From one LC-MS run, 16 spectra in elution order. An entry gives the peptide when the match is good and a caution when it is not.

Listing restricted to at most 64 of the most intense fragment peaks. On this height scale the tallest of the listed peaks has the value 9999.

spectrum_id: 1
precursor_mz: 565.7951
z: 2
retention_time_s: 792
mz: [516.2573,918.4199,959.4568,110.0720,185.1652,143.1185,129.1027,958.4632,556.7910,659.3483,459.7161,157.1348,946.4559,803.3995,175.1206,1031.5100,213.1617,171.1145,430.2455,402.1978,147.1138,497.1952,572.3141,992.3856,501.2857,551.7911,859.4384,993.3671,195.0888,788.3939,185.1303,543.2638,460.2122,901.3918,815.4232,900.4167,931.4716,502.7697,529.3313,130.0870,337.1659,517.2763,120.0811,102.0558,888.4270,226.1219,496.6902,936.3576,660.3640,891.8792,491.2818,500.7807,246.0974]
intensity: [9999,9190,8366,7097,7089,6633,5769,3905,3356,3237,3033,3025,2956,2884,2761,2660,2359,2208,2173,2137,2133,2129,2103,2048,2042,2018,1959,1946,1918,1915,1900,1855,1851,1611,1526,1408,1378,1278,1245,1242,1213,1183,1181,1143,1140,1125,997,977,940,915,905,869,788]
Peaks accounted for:
175.1206: y1 +R
430.2455: y4 +PTG
501.2857: y5 +A
572.3141: y6 +A
659.3483: y7 +S
788.3939: y8 +E
859.4384: y9 +A
946.4559: y10 +S
185.1303: b2 +AL
157.1348: a2
556.7910: p-H2O++
102.0558: imm(E)
Match: ALSAESAAPTGR
Conf.: near certain, 99%
Precursor error: +2.6 ppm
Matched intensity: 20%
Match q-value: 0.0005
Order not shown by the fragments: A1-L2, P9-G11

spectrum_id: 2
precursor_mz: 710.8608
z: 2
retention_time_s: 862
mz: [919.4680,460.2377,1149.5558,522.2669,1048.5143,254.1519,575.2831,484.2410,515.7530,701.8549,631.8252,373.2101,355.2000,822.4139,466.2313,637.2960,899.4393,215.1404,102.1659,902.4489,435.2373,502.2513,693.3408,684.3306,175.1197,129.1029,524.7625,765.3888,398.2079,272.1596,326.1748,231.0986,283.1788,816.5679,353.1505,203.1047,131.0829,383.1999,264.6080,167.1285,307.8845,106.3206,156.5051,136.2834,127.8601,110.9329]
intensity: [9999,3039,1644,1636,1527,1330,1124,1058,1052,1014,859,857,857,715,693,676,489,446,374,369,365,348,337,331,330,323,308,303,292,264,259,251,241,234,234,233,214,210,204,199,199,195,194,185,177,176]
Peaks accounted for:
175.1197: y1 +R
435.2373: y3 +PY
522.2669: y4 +S
637.2960: y5 +D
765.3888: y6 +K
383.1999: y6++
822.4139: y7 +G
919.4680: y8 +P
460.2377: y8++
1048.5143: y9 +E
524.7625: y9++
1149.5558: y10 +T
575.2831: y10++
631.8252: y11++ +L
272.1596: b3 +GTL
373.2101: b4 +T
502.2513: b5 +E
902.4489: y8-NH3
515.7530: y9-H2O++
254.1519: b3-H2O
355.2000: b4-H2O
484.2410: b5-H2O
131.0829: a2
701.8549: p-H2O++
203.1047: internal-TE-CO
215.1404: internal-TL
231.0986: internal-TE
283.1788: internal-PGK
398.2079: internal-PGKD
Match: GTLTEPGKDSPYR
Conf.: near certain, 99%
Precursor error: +5.4 ppm
Matched intensity: 87%
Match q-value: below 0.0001
Order not shown by the fragments: G1-T2, P11-Y12

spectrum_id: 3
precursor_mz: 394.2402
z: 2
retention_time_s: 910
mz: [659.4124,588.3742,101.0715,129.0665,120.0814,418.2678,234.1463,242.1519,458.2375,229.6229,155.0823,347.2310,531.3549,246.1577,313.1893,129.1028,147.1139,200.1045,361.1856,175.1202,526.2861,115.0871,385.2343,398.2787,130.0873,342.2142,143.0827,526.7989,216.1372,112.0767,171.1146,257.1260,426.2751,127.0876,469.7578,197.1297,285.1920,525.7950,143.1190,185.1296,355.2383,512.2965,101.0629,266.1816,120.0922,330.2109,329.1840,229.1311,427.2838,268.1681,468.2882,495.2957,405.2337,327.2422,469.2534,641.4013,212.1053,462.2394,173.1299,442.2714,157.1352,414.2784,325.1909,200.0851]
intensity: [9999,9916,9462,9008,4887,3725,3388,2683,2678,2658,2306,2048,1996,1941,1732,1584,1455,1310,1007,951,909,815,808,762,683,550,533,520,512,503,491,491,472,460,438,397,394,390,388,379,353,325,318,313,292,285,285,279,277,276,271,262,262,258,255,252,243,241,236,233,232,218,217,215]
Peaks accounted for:
147.1139: y1 +K
234.1463: y2 +S
347.2310: y3 +L
418.2678: y4 +A
531.3549: y5 +L
266.1816: y5++
588.3742: y6 +G
659.4124: y7 +A
330.2109: y7++
129.0665: b2 +GA
200.1045: b3 +A
257.1260: b4 +G
129.1028: y1-H2O
130.0873: y1-NH3
216.1372: y2-H2O
641.4013: y7-H2O
101.0715: a2
229.1311: a4
385.2343: p-H2O++
115.0871: internal-AA-CO
143.0827: internal-AA
143.1190: internal-GL-CO
157.1352: internal-LA-CO
171.1146: internal-GL
185.1296: internal-LA
242.1519: internal-AGL
313.1893: internal-AAGL
355.2383: internal-GLAL
Match: GAAGLALSK
Conf.: near certain, 99%
Precursor error: +7.5 ppm
Matched intensity: 71%
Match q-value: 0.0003
Order not shown by the fragments: G1-A2

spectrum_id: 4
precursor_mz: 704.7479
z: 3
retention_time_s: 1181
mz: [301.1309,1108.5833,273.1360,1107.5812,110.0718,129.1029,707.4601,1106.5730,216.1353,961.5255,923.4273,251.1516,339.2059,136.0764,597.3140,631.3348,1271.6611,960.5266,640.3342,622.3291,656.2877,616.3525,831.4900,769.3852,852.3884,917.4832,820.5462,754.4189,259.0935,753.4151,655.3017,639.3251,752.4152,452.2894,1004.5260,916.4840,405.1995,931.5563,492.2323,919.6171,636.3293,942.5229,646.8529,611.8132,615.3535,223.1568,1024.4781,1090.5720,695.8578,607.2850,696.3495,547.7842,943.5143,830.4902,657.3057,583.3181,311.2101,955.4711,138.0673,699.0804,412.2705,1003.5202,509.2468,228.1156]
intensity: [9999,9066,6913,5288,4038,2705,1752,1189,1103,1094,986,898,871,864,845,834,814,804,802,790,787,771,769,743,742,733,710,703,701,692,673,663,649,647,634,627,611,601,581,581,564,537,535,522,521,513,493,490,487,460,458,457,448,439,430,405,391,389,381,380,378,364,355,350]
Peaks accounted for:
412.2705: y3 +HKK
707.4601: y6 +PVV
820.5462: y7 +L
919.6171: y8 +V
931.5563: y17++
251.1516: b2 +HL
509.2468: b4 +EE
622.3291: b5 +L
547.7842: b10++
597.3140: b11++ +V
646.8529: b12++ +V
129.1029: y1-H2O
223.1568: a2
699.0804: p-NH3+++
110.0718: imm(H)
Match: HLEELKGTGEVVLPVVHKK
Conf.: very likely, 90%
Precursor error: +5.5 ppm
Matched intensity: 20%
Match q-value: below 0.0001
Order not shown by the fragments: H1-L2, K6-E10, P14-V16, H17-K19
Probable second peptide in the scan: HYPGAIIYSKEE, 2+, precursor 703.86. Ions: b2 301.1309, y3 405.1995, y4 492.2323, y5 655.3017, b7 752.4152

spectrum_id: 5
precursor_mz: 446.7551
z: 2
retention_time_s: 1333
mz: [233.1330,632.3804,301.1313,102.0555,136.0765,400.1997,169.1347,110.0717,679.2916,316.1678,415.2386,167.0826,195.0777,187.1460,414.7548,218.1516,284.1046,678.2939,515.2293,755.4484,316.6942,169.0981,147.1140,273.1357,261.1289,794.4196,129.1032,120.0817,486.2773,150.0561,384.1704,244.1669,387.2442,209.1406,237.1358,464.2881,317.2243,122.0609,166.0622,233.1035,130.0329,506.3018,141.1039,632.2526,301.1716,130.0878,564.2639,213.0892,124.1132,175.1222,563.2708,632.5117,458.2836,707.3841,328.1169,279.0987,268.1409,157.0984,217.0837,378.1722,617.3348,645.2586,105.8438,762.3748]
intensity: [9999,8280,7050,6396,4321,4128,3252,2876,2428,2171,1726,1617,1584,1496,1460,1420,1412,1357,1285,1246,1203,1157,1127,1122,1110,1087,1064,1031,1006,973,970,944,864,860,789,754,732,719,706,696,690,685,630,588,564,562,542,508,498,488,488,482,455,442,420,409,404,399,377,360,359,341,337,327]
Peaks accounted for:
147.1140: y1 +K
218.1516: y2 +A
317.2243: y3 +V
464.2881: y4 +F
632.3804: y6 +PA
316.6942: y6++
261.1289: b2 +M[+15.9949]I
129.1032: y1-H2O
130.0878: y1-NH3
233.1330: a2
414.7548: p-CH4SO++
316.1678: internal-PAF
415.2386: internal-PAFV
486.2773: internal-PAFVA
120.0817: imm(F)
Match: M[+15.9949]IPAFVAK
Conf.: near certain, 98%
Precursor error: +7.7 ppm
Matched intensity: 35%
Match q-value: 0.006
Order not shown by the fragments: M1-I2, P3-A4

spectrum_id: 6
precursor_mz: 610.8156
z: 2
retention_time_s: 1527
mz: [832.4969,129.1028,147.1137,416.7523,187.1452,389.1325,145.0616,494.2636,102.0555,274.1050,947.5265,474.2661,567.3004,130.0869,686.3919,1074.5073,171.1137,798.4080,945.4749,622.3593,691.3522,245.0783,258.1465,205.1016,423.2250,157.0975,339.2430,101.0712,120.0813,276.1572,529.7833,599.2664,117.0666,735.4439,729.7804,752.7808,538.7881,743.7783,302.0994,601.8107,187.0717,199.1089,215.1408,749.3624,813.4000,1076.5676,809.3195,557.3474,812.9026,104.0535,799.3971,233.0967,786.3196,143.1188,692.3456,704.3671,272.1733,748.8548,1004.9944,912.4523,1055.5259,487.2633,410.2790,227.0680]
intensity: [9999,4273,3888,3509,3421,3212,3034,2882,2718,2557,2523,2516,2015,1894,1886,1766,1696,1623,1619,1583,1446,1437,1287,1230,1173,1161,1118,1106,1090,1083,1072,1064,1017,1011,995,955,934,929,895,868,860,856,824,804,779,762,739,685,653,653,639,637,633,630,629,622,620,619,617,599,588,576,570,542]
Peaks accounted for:
147.1137: y1 +K
276.1572: y2 +E
423.2250: y3 +F
494.2636: y4 +A
622.3593: y5 +K
735.4439: y6 +L
832.4969: y7 +P
416.7523: y7++
947.5265: y8 +D
474.2661: y8++
1076.5676: y9 +E
538.7881: y9++
567.3004: y10++ +G
145.0616: b2 +SG
274.1050: b3 +E
389.1325: b4 +D
599.2664: b6 +PL
798.4080: b8 +KA
945.4749: b9 +F
1074.5073: b10 +E
129.1028: y1-H2O
130.0869: y1-NH3
258.1465: y2-H2O
529.7833: y9-H2O++
117.0666: a2
601.8107: p-H2O++
187.0717: internal-GE
227.0680: internal-ED-H2O
245.0783: internal-ED
302.0994: internal-GED
339.2430: internal-PLK
410.2790: internal-PLKA
557.3474: internal-PLKAF
686.3919: internal-PLKAFE
102.0555: imm(E)
120.0813: imm(F)
Match: SGEDPLKAFEK
Conf.: near certain, 99%
Precursor error: +6.7 ppm
Matched intensity: 73%
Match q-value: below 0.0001
Order not shown by the fragments: none

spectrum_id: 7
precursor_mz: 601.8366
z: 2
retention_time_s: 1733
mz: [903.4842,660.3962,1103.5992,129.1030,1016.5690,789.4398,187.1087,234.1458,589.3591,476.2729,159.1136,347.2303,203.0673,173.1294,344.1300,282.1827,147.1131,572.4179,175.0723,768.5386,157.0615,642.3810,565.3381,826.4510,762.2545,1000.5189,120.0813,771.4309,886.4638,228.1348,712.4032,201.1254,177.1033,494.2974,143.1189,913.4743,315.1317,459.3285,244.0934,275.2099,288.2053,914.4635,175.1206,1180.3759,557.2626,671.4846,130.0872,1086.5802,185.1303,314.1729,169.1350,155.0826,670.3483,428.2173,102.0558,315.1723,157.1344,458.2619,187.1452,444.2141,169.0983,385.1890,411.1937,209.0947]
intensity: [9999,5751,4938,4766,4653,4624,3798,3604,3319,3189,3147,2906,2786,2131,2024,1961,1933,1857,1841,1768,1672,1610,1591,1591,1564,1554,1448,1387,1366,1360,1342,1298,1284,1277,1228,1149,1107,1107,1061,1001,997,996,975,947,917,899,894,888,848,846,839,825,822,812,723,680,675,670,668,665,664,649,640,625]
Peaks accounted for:
147.1131: y1 +K
234.1458: y2 +S
347.2303: y3 +L
476.2729: y4 +E
589.3591: y5 +I
660.3962: y6 +A
789.4398: y7 +E
903.4842: y8 +N
1016.5690: y9 +L
1103.5992: y10 +S
187.1087: b2 +VS
129.1030: y1-H2O
130.0872: y1-NH3
458.2619: y4-H2O
642.3810: y6-H2O
771.4309: y7-H2O
886.4638: y8-NH3
1086.5802: y10-NH3
169.0983: b2-H2O
282.1827: b3-H2O
159.1136: a2
157.1344: internal-AI-CO
173.1294: internal-SL-CO
185.1303: internal-AI
201.1254: internal-SL
228.1348: internal-LN
244.0934: internal-NE
314.1729: internal-EAI
315.1317: internal-NEA
428.2173: internal-LNEA
444.2141: internal-SLNE
102.0558: imm(E)
Match: VSLNEAIELSK
Conf.: near certain, 99%
Precursor error: +2.7 ppm
Matched intensity: 66%
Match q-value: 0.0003
Order not shown by the fragments: none
Probable second peptide in the scan: SDSSNFAFLSK, 2+, precursor 601.79. Ions: b2 203.0673, y4 494.2974, y5 565.3381, y6 712.4032, y7 826.4510, y9 1000.5189

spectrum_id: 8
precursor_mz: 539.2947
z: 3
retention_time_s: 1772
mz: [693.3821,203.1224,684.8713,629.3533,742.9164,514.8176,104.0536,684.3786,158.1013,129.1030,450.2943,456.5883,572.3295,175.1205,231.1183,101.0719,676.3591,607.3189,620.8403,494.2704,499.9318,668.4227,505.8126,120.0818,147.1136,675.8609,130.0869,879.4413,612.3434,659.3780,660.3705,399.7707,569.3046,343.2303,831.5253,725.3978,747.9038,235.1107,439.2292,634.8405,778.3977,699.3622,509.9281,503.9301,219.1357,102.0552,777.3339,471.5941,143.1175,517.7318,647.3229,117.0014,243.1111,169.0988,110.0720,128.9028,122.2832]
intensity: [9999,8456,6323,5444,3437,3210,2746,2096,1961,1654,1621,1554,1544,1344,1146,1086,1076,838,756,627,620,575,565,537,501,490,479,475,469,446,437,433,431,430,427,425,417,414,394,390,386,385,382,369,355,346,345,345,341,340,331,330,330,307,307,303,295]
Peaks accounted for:
175.1205: y1 +R
343.2303: y6++
399.7707: y7++ +L
450.2943: y8++ +T
514.8176: y9++ +E
572.3295: y10++ +D
629.3533: y11++ +N
693.3821: y12++ +Q
742.9164: y13++ +V
231.1183: b2 +MV
668.4227: y6-NH3
505.8126: y9-H2O++
620.8403: y11-NH3++
684.3786: y12-H2O++
684.8713: y12-NH3++
203.1224: a2
243.1111: internal-QN
101.0719: imm(Q)
102.0552: imm(E)
104.0536: imm(M)
Match: MVQNDETLAGLLRR
Conf.: near certain, 99%
Precursor error: +6.9 ppm
Matched intensity: 72%
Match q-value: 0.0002
Order not shown by the fragments: A9-R13

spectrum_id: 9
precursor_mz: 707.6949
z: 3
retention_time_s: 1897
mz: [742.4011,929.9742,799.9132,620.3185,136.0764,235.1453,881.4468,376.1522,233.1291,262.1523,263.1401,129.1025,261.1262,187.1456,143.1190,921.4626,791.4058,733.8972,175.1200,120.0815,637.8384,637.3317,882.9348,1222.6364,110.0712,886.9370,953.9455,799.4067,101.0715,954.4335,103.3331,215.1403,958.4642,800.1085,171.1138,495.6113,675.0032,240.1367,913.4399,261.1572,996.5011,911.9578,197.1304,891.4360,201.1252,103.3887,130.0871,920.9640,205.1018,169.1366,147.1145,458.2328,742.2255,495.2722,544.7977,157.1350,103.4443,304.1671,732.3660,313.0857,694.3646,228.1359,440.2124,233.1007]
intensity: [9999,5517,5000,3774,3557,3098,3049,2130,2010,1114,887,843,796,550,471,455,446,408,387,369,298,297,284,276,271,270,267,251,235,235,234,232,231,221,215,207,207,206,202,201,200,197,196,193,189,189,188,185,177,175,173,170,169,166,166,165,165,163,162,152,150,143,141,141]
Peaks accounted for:
175.1200: y1 +R
262.1523: y2 +S
637.3317: y11++
742.4011: y13++ +PI
799.9132: y14++ +D
881.4468: y15++ +Y
929.9742: y16++ +P
620.3185: y16+++
263.1401: b2 +VY
958.4642: y8-NH3
791.4058: y14-NH3++
920.9640: y16-H2O++
921.4626: b16-H2O++
235.1453: a2
143.1190: internal-IG-CO
171.1138: internal-IG
228.1359: internal-IN
233.1291: internal-YP-CO
261.1262: internal-YP
376.1522: internal-PYD
136.0764: imm(Y)
637.8384: y11++ iso1
Match: VYPYDPINAIGLREEESR
Conf.: very likely, 90%
Precursor error: +4.3 ppm
Matched intensity: 82%
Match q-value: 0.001
Order not shown by the fragments: V1-Y2, P6-I7, N8-E16

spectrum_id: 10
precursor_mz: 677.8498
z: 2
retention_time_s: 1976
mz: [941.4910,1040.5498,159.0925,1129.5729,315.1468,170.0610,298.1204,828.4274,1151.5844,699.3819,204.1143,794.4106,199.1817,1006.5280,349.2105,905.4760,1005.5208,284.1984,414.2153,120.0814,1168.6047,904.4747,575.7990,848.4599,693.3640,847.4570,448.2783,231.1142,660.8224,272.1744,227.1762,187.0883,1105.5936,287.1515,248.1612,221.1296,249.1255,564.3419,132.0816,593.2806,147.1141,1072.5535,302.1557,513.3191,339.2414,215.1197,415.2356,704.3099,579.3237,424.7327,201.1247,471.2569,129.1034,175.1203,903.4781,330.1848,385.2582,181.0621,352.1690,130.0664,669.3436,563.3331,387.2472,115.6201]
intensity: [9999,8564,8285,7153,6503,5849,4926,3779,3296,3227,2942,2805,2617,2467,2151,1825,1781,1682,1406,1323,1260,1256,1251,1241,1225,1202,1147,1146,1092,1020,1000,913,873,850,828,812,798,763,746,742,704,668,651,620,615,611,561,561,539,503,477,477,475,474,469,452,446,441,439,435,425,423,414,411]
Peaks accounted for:
147.1141: y1 +K
248.1612: y2 +T
349.2105: y3 +T
448.2783: y4 +V
579.3237: y5 +M
693.3640: y6 +N
794.4106: y7 +T
1040.5498: y9 +VF
1168.6047: y10 +Q
315.1468: b2 +WQ
414.2153: b3 +V
129.1034: y1-H2O
1151.5844: y10-NH3
575.7990: y10-H2O++
298.1204: b2-NH3
287.1515: a2
201.1247: internal-VT
221.1296: internal-FT-CO
231.1142: internal-FT-H2O
249.1255: internal-FT
120.0814: imm(F)
159.0925: imm(W)
Match: WQVFTNMVTTK
Conf.: near certain, 99%
Precursor error: +7.3 ppm
Matched intensity: 44%
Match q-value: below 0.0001
Order not shown by the fragments: none
Probable second peptide in the scan: LLGMLEGEQLPR, 2+, precursor 678.38. Ions: y1 175.1203, b2 227.1762, y2 272.1744, b3 284.1984, y3 385.2582, y4 513.3191, y6 699.3819, y7 828.4274, y9 1072.5535, y10 1129.5729

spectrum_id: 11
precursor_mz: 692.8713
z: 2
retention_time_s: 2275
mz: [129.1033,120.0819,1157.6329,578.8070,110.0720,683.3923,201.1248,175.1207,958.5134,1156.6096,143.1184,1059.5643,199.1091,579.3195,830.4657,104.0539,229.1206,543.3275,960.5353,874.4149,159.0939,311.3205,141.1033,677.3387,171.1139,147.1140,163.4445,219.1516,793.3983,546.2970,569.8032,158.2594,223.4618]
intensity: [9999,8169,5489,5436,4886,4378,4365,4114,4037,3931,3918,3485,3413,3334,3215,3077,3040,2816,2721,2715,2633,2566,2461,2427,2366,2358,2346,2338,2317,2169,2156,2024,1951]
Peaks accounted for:
175.1207: y1 +R
683.3923: y5
830.4657: y6 +F
958.5134: y8 +GA
1059.5643: y9 +T
1156.6096: y10 +P
578.8070: y10++
229.1206: b2 +VE
569.8032: y10-H2O++
201.1248: a2
120.0819: imm(F)
Match: VEPTGAFYVFVR
Conf.: near certain, 99%
Precursor error: +6.8 ppm
Matched intensity: 40%
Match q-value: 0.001
Order not shown by the fragments: V1-E2, G5-A6, Y8-V11

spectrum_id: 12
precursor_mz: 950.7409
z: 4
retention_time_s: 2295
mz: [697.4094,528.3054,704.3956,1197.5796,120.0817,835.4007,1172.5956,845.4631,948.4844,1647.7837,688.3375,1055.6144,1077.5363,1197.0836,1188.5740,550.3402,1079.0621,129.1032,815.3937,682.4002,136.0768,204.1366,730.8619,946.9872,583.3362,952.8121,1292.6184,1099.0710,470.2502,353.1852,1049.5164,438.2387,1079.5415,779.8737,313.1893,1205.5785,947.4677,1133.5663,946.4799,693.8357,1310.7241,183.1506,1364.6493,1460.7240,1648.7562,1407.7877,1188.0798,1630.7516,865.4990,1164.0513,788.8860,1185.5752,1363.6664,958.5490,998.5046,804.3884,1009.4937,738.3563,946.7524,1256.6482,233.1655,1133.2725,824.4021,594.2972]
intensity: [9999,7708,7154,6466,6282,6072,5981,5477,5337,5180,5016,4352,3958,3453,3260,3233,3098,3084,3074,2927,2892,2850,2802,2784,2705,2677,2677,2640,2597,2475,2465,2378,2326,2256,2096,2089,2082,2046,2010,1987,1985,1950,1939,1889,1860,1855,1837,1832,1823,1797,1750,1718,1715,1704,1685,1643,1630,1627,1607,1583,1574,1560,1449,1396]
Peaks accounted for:
470.2502: y4
583.3362: y5 +I
682.4002: y6 +V
845.4631: y7 +Y
958.5490: y8 +L
1055.6144: y9 +P
528.3054: y9++
1310.7241: y12 +PGT
1407.7877: y13 +P
704.3956: y13++
1256.6482: y22++
1197.0836: b21++
1188.0798: b21-H2O++
1188.5740: b21-NH3++
1364.6493: b25-NH3++
233.1655: a2
946.4799: p-NH3++++
313.1893: internal-PSK
353.1852: internal-PPGT
120.0817: imm(F)
136.0768: imm(Y)
1197.5796: b21++ iso1
Match: FLDPSKPGEGYPFDYLQHTSLPPGTPLYVIHASR
Conf.: very likely, 90%
Precursor error: +7.9 ppm
Matched intensity: 39%
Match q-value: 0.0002
Order not shown by the fragments: F1-P12, F13-L21, P23-T25, H31-R34
Probable second peptide in the scan: QYDPARAPVFGSDATAPPKGAVFPASQELFSYAYGK, 4+, precursor 951.73. Ions: y2 204.1366, y4 438.2387, y6 688.3375, y7 835.4007, y8 948.4844, b9 998.5046, y9 1077.5363, y11 1292.6184, y12 1363.6664, b16 1647.7837

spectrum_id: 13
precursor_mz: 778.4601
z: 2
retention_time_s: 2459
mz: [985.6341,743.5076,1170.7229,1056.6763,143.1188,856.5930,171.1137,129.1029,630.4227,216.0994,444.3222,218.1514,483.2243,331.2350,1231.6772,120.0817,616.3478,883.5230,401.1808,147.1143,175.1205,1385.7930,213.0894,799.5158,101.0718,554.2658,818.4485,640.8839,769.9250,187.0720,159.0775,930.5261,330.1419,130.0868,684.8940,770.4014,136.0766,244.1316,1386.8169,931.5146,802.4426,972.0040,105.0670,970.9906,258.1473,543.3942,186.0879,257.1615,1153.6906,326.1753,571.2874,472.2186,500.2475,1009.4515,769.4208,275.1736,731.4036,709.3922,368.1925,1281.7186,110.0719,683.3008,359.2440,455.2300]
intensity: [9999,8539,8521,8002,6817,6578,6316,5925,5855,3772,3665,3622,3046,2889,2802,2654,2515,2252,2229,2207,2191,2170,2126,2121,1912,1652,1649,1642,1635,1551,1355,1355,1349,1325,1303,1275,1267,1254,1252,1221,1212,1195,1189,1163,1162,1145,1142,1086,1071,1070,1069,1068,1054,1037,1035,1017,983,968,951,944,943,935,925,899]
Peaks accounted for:
147.1143: y1 +K
218.1514: y2 +A
331.2350: y3 +L
444.3222: y4 +L
543.3942: y5 +V
630.4227: y6 +S
743.5076: y7 +L
856.5930: y8 +I
985.6341: y9 +E
1056.6763: y10 +A
1170.7229: y11 +N
1385.7930: y13 +SQ
171.1137: b2 +VA
258.1473: b3 +S
500.2475: b5 +QN
571.2874: b6 +A
129.1029: y1-H2O
130.0868: y1-NH3
1153.6906: y11-NH3
640.8839: y12-H2O++
684.8940: y13-NH3++
368.1925: b4-H2O
483.2243: b5-NH3
554.2658: b6-NH3
683.3008: b7-NH3
143.1188: a2
159.0775: internal-AS
186.0879: internal-NA
216.0994: internal-SQ
330.1419: internal-SQN
401.1808: internal-ASQN
101.0718: imm(Q)
Match: VASQNAEILSVLLAK
Conf.: near certain, 99%
Precursor error: +4.8 ppm
Matched intensity: 70%
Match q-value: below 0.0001
Order not shown by the fragments: V1-A2

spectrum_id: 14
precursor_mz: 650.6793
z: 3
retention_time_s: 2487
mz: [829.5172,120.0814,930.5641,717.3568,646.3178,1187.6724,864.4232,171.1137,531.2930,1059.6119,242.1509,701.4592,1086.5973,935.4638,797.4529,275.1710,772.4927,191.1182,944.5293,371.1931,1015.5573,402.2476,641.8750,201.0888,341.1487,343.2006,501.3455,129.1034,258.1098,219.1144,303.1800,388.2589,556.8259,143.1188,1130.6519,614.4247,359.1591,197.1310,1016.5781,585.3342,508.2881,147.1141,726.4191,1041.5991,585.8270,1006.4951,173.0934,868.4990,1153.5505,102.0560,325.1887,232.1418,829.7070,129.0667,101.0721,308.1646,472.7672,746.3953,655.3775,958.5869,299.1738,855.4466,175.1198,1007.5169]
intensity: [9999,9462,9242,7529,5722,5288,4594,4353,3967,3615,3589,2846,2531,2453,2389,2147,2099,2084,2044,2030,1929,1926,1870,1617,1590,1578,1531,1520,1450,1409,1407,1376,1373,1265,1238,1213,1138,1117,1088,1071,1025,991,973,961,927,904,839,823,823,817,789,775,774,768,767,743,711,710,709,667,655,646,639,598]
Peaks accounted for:
175.1198: y1 +R
232.1418: y2 +G
303.1800: y3 +A
402.2476: y4 +V
531.2930: y5 +E
646.3178: y6 +D
717.3568: y7 +A
864.4232: y8 +F
935.4638: y9 +A
1006.4951: y10 +A
1153.5505: y11 +F
129.0667: b2 +AG
242.1509: b3 +I
299.1738: b4 +G
655.3775: b7 +IDK
726.4191: b8 +A
797.4529: b9 +A
944.5293: b10 +F
472.7672: b10++
1015.5573: b11 +A
508.2881: b11++
1086.5973: b12 +A
101.0721: a2
191.1182: internal-AF-CO
219.1144: internal-AF
102.0560: imm(E)
120.0814: imm(F)
Match: AGIGIDKAAFAAFADEVAGR
Conf.: near certain, 99%
Precursor error: +7.9 ppm
Matched intensity: 46%
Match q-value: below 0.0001
Order not shown by the fragments: A1-G2, I5-K7
Probable second peptide in the scan: IGAETGASILLGAK, 2+, precursor 650.88. Ions: y1 147.1141, b2 171.1137, y3 275.1710, b4 371.1931, y4 388.2589, y5 501.3455, y6 614.4247, y7 701.4592, y8 772.4927, y9 829.5172, y10 930.5641, y11 1059.6119, y12 1130.6519, y13 1187.6724

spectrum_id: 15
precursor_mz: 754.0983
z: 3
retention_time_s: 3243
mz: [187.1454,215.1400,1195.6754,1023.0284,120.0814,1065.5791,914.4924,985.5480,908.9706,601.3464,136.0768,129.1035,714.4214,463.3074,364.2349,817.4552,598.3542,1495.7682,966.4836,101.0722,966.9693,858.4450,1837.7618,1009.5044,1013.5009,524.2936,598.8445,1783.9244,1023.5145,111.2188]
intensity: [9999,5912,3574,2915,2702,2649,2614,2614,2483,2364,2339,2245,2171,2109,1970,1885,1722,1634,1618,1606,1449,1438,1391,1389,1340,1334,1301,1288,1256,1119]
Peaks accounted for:
601.3464: y6
714.4214: y7 +I
914.4924: y9 +EA
985.5480: y10 +A
1195.6754: y12 +PL
598.3542: y12++
364.2349: b3 +IHL
463.3074: b4 +V
817.4552: b8
1065.5791: b10 +FT
524.2936: b10-H2O++
120.0814: imm(F)
Match: IHLVPAADFTPLAEAINALAGR
Conf.: very likely, 90%
Precursor error: +15.7 ppm
Matched intensity: 39%
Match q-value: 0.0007
Order not shown by the fragments: I1-L3, P5-D8, F9-T10, P11-L12, E14-A15, N17-R22

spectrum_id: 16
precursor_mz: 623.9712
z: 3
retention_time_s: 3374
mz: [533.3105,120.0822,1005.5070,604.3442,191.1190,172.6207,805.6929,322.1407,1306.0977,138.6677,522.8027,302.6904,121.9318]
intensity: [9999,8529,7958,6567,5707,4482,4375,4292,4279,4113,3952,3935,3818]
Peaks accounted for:
533.3105: y5
604.3442: y6 +A
1005.5070: y10
191.1190: a2
120.0822: imm(F)
Match: FAAMAEIMGENTAGLSTR
Conf.: toss-up, 60%

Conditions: Digestion was done with trypsin. Note that the data were acquired on Orbitrap Exploris 480 with HCD fragmentation.